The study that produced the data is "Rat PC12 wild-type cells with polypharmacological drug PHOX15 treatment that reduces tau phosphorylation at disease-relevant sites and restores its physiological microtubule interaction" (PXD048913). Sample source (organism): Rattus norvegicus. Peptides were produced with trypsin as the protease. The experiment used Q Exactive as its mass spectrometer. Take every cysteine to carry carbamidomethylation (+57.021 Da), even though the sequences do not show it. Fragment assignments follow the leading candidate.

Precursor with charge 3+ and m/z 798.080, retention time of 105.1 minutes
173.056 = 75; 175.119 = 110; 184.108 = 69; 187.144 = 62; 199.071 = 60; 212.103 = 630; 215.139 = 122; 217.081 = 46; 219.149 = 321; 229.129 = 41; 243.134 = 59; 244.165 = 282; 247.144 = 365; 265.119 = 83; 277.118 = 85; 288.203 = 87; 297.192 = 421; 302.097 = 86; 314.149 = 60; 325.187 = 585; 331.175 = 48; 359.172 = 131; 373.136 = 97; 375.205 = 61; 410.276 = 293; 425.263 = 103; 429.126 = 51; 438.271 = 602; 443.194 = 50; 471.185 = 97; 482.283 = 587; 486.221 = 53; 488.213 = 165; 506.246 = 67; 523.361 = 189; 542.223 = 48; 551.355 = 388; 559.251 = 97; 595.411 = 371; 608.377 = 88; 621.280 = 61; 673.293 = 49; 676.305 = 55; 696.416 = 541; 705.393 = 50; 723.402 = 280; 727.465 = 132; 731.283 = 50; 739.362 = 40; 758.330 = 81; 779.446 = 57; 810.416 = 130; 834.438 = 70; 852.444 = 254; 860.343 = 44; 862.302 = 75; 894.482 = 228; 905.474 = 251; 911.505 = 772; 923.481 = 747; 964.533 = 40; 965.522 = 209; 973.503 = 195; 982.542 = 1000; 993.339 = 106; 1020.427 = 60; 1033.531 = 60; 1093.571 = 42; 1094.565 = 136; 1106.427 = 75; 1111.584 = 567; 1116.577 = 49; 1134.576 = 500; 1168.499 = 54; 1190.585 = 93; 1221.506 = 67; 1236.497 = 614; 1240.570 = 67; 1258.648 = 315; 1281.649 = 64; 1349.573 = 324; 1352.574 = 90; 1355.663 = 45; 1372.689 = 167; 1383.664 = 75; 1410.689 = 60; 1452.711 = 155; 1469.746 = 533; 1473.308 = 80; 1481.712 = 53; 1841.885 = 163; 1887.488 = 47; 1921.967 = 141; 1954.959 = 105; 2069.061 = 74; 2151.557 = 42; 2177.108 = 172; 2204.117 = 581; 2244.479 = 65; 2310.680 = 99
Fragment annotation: 982.542: y9; 911.505: y8; 923.481: b10; 212.103: b3; 438.271: b5; 482.283: y4; 325.187: b4; 1111.584: y10; 696.416: y6; 1469.746: y13; 1134.576: b12; 297.192: a4; 551.355: b6; 1258.648: y11; 410.276: a5; 723.402: b8; 852.444: b9; 905.474: b10-H2O; 894.482: y8-NH3; 965.522: y9-NH3; 523.361: a6; 1372.689: y12; 488.213: int(PNFE); 1841.885: y17; 1452.711: y13-NH3; 1094.565: y10-NH3; 359.172: int(PNF); 215.139: int(TI); 175.119: y1; 1954.959: y18; 425.263: y3; 559.251: int(PNFEA); 373.136: int(GDEA); 608.377: b7; 288.203: y2; 302.097: int(GDE); 277.118: int(FE); 173.056: int(GD); 834.438: b9-H2O; 184.108: a3; 1281.649: b13; 187.144: int(TI-CO); 1410.689: b14; 779.446: y7-H2O; 1481.712: b15; 705.393: b8-H2O; 673.293: int(PNFEAN); 1116.577: b12-H2O; 1355.663: y12-NH3; 1093.571: y10-H2O; 964.533: y9-H2O
Top hit: PGGLLLGDEAPNFEANTTIGHIR (firm, 99%)
Theoretical neutral mass: 2391.2183 Da
Explained intensity: 68%
Cleavages seen: 18 of 22
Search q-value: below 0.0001
Species: Rattus norvegicus
Observed mass: 2391.218 Da
Order taken from the database: P1-G3, N16-T17, T18-I19
Further peaks fit a co-eluting peptide: VFITDDFHDMMPK (2+), giving 244.165: y2; 247.144: b2; 375.205: y3; 506.246: y4; 758.330: y6; 1020.427: y8; 1236.497: y10